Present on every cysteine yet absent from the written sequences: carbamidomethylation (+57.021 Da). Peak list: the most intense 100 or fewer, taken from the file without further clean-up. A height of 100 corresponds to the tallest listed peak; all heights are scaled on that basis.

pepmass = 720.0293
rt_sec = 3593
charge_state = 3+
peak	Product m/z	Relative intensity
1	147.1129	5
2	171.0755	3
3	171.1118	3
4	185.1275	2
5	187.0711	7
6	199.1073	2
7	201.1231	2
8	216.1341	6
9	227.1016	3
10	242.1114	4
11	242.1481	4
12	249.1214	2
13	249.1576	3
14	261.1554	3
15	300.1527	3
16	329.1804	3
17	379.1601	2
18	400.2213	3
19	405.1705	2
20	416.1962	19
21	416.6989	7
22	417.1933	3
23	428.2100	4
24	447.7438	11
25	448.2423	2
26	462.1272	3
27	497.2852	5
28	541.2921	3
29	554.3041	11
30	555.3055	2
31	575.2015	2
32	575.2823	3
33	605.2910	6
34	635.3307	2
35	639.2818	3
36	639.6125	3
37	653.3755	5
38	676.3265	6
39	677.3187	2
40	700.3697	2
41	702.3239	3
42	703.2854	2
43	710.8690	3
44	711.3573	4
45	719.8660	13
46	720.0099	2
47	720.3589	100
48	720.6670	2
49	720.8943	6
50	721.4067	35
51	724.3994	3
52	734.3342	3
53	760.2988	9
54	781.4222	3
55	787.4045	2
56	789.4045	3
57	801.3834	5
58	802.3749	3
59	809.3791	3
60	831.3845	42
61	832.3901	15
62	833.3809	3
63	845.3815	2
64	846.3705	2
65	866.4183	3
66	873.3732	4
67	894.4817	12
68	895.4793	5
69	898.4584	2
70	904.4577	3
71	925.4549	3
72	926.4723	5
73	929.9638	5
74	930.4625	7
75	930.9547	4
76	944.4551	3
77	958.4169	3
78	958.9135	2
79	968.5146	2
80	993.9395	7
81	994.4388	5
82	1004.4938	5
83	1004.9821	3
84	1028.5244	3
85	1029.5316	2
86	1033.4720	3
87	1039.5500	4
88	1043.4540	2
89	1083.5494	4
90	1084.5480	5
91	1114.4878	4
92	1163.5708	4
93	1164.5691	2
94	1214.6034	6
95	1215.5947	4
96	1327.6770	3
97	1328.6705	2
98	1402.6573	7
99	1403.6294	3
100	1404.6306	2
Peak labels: 147.1129: y1, 605.2910: y5, 734.3342: y6, 831.3845: y7, 416.1962: y7^2+, 944.4551: y8, 1402.6573: y12, 809.3791: y14^2+, 929.9638: y17^2+, 187.0711: b2, 300.1527: b3, 428.2100: b5, 541.2921: b6, 1083.5494: b11, 1214.6034: b12, 1327.6770: b13, 926.4723: y8-H2O, 400.2213: a5, 242.1481: IGA internal, 329.1804: GALS internal, 416.6989: y7^2+ M+1, 832.3901: y7 M+1, 930.4625: y17^2+ M+1, 1084.5480: b11 M+1, 1328.6705: b13 M+1
Shortlist:
* GEIGALSKPETMLPESENQK (99%)
Chemical formula: C91H152N24O34S | Calculated mass: 2157.0623 Da | From protein: non-specific serine/threonine protein kinase (SLK, G3X696) | Protein positions: 730-749 | Precursor neutral mass: 2157.066 Da | Order taken from the database: G1-E2, G4-A5, S7-K8, P9-T11, S16-Q19
Probable co-eluting peptide: EFEEDLTGIDDR, 2+, precursor 719.82. Ions: 405.1705: y3, 676.3265: y6, 789.4045: y7, 1033.4720: y9

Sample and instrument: The sample was sourced from Bos taurus. Experimental condition: material: testes parenchyma. Enzyme used for proteolysis: trypsin. The spectra come from Q Exactive, and fragmentation was by HCD.